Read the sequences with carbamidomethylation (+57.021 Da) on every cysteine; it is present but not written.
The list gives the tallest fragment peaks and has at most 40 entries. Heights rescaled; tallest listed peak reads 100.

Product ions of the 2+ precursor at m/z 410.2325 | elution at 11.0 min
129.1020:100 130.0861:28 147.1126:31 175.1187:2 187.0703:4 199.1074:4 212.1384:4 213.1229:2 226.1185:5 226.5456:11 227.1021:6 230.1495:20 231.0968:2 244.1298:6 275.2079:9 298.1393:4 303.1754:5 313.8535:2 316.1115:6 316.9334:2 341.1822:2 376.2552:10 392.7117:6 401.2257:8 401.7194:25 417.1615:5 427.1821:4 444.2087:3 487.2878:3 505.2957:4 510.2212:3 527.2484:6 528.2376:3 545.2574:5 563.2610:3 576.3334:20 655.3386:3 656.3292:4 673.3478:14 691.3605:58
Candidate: KDAETKK - near certain
Mods: none; Formula: C34H62N10O13; Monoisotopic mass: 818.4498 Da; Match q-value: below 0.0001; Taxon: Fervidobacterium pennivorans; Observed mass: 818.450 Da; Stretches of unproven order: none
Peak annotations:
129.1020: y1-18
691.3605: y6
147.1126: y1
130.0861: y1-17
401.7194: precursor-17^2
230.1495: internal-TK
576.3334: y5
673.3478: b6
376.2552: y3
275.2079: y2
401.2257: precursor-18^2
316.1115: internal-DAE
227.1021: b2-17
527.2484: b5-18
244.1298: b2
226.1185: b2-18
417.1615: internal-DAET
545.2574: b5
427.1821: b4-17
505.2957: y4
298.1393: b3-17
187.0703: internal-DA
656.3292: b6-17
212.1384: internal-TK-18
655.3386: b6-18
444.2087: b4
487.2878: y4-18
231.0968: internal-ET

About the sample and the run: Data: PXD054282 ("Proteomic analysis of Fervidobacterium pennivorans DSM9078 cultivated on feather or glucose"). Source species: Fervidobacterium pennivorans DSM 9078. Experimental condition: strain: DSM 9078; genome: CP003260. Digest: trypsin. The instrument was Orbitrap Exploris 480.